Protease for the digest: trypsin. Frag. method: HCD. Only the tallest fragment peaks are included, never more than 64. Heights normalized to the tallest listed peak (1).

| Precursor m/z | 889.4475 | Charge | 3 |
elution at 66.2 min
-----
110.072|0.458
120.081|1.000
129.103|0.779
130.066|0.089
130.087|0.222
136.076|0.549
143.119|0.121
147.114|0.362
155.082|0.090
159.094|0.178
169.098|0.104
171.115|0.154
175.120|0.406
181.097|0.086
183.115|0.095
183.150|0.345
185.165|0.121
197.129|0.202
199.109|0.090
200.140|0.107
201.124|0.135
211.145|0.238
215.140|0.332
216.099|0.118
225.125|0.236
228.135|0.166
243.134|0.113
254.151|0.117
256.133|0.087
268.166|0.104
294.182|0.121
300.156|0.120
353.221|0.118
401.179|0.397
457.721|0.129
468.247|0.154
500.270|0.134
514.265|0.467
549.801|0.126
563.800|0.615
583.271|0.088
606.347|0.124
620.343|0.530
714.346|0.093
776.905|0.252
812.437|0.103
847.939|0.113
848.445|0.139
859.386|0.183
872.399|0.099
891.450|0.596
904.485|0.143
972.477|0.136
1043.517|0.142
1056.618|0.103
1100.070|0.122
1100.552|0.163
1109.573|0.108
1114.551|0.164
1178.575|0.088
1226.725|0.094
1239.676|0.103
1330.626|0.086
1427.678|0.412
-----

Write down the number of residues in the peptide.
Peptide length = 23 residues.

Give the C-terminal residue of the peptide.
It is lysine (K).

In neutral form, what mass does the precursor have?
The m/z less the proton mass (1.00728), all multiplied by 3, is 2665.321 Da.

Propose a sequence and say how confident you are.
ERRDEDLLVLPTDAALFEDSSFK [secure]

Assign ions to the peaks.
147.114  y1
294.182  y2
468.247  y4
583.271  y5
859.386  y7
972.477  y8
1043.517  y9
1114.551  y10
1330.626  y12
1427.678  y13
714.346  y13²⁺
401.179  b6²⁺
457.721  b7²⁺
514.265  b8²⁺
563.800  b9²⁺
1239.676  b10
620.343  b10²⁺
776.905  b13²⁺
812.437  b14²⁺
847.939  b15²⁺
904.485  b16²⁺
1100.070  b19²⁺
129.103  y1-H2O
130.087  y1-NH3
1109.573  b9-NH3
1178.575  b21-NH3²⁺
171.115  int(PT-CO)
181.097  int(PT-H2O)
183.150  int(LP-CO)
199.109  int(PT)
211.145  int(LP)
120.081  Imm-F
848.445  b15²⁺ 13C

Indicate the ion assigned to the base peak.
m/z 120.081 is labelled Imm-F, which refers to the immonium ion of phenylalanine.